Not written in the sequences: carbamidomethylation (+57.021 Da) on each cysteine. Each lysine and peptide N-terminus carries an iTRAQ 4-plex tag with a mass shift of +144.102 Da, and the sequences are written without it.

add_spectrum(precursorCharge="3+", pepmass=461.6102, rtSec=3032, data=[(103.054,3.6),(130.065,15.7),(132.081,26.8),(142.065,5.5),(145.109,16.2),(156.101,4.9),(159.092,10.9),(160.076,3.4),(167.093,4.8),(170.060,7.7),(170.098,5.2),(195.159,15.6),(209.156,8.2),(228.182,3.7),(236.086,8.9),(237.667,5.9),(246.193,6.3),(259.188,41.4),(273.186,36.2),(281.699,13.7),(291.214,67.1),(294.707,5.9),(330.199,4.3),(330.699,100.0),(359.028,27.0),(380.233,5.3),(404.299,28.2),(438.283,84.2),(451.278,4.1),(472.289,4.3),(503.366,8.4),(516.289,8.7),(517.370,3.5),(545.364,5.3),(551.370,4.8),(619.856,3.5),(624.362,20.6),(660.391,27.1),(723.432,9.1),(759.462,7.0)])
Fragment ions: y1 = 291.214 | y2 = 438.283 | y3 = 624.362 | y4 = 723.432 | b1(2+) = 209.156 | b2(2+) = 237.667 | b3 = 545.364 | b3(2+) = 273.186 | b4 = 660.391 | b4(2+) = 330.699 | b5 = 759.462 | b5(2+) = 380.233 | a3 = 517.370 | immonium W = 159.092 | intact tag = 145.109
Possible identities:
1. KGADVWFK	99%
PTMs: only the fixed ones; Monoisotopic mass: 1381.8083 Da; Error: +0.3 ppm; Share of listed intensity explained: 60%; Cleavages seen: 7 of 7; Source protein: Protein S100-A8 (S100A8, P05109); Residues: 49-56; Protein's organism: Homo sapiens

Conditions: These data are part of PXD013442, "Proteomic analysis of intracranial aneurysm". Sample species: Homo sapiens. Sample details: material: brain vessel tissue; groups in itraq mix: control and three intracranial aneurysm subgroups (pooled). Protease: trypsin. The spectra come from LTQ Orbitrap, and fragmentation was by HCD.